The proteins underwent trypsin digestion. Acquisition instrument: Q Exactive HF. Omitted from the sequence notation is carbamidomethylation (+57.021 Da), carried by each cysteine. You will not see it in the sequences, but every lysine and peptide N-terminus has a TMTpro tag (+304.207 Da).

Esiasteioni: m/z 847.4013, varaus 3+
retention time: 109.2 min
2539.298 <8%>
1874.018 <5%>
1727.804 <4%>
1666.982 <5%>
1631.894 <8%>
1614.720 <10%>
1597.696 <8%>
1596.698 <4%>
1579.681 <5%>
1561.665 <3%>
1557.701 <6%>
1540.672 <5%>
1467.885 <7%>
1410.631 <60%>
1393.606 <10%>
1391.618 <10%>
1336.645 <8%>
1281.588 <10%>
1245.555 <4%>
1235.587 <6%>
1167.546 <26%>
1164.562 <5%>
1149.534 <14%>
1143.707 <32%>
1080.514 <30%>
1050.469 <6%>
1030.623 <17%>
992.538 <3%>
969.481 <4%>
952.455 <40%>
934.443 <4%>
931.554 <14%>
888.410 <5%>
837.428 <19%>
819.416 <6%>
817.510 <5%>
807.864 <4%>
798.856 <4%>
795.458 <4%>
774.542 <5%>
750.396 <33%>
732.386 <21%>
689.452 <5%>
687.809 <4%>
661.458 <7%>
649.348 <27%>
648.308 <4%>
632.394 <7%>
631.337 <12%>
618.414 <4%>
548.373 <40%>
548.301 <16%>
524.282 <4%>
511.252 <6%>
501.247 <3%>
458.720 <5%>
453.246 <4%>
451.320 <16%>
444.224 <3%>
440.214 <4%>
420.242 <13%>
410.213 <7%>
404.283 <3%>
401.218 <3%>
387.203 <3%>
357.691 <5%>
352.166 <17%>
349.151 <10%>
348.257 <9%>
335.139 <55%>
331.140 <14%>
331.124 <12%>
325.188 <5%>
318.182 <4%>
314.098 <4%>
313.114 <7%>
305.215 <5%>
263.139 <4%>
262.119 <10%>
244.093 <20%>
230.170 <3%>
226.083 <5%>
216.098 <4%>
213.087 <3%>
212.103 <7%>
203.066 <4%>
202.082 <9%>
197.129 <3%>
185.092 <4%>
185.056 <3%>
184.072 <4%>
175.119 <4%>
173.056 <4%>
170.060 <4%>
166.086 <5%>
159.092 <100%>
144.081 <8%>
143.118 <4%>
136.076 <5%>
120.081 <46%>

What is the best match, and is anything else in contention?
* DQTTSDQSNEFGIFNSLWF [99%]

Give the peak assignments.
120.081 F immonium | 159.092 W immonium | 166.086 y1 | 184.072 internal SN-H2O | 185.056 internal SD-H2O | 202.082 internal SN | 203.066 internal SD | 216.098 internal QS | 244.093 internal DQ | 262.119 internal FN | 305.215 intact tag | 313.114 internal SDQ-H2O | 318.182 internal FGI | 331.124 internal SDQ | 331.140 internal FNS-H2O | 349.151 internal FNS | 352.166 y2 | 387.203 internal SLW | 420.242 b1 | 501.247 internal NSLW | 548.301 b2 | 631.337 b3-H2O | 649.348 b3 | 732.386 b4-H2O | 750.396 b4 | 819.416 b5-H2O | 837.428 b5 | 934.443 b6-H2O | 952.455 b6 | 1080.514 b7 | 1149.534 b8-H2O | 1167.546 b8 | 1281.588 b9 | 1393.606 b10-NH3 | 1410.631 b10 | 1540.672 b11-NH3 | 1557.701 b11 | 1596.698 b12-H2O | 1597.696 b12-NH3 | 1614.720 b12 | 1727.804 b13

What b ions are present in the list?
b1, b2, b3, b4, b5, b6, b7, b8, b9, b10, b11, b12 and b13.

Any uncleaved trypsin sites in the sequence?
No site was missed.

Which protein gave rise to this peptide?
Glutamate receptor 1 (Gria1, P19490), residues 575 to 593.